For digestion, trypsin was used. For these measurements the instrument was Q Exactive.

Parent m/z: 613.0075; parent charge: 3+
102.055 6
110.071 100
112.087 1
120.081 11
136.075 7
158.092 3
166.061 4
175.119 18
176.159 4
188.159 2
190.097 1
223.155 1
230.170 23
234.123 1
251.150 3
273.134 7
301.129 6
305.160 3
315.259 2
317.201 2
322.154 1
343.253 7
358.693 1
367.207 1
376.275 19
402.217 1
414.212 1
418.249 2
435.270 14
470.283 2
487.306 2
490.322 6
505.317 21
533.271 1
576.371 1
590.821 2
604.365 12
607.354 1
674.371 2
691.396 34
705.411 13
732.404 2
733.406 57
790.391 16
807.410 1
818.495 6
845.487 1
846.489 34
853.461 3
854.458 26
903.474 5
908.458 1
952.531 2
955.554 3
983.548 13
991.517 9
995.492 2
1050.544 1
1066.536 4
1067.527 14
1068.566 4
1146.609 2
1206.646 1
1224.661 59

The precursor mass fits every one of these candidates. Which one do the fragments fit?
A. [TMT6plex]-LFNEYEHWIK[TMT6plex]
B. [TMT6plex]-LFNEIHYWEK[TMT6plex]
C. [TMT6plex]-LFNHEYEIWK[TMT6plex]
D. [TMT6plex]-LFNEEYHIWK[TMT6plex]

B, [TMT6plex]-LFNEIHYWEK[TMT6plex].

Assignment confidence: firm, 99%
Assignments: 376.28 y(1); 505.32 y(2); 691.40 y(3); 854.46 y(4); 991.52 y(5); 343.25 b(1); 490.32 b(2); 604.37 b(3); 733.41 b(4); 846.49 b(5); 983.55 b(6); 1146.61 b(7); 487.31 y(2)-18; 674.37 y(3)-17; 315.26 a(1); 576.37 a(3); 705.41 a(4); 818.50 a(5); 955.55 a(6); 223.16 IH-28 internal; 251.15 IH internal; 273.13 HY-28 internal; 301.13 HY internal; 414.21 IHY internal; 102.06 immonium E; 110.07 immonium H; 120.08 immonium F; 136.08 immonium Y; 230.17 tag ion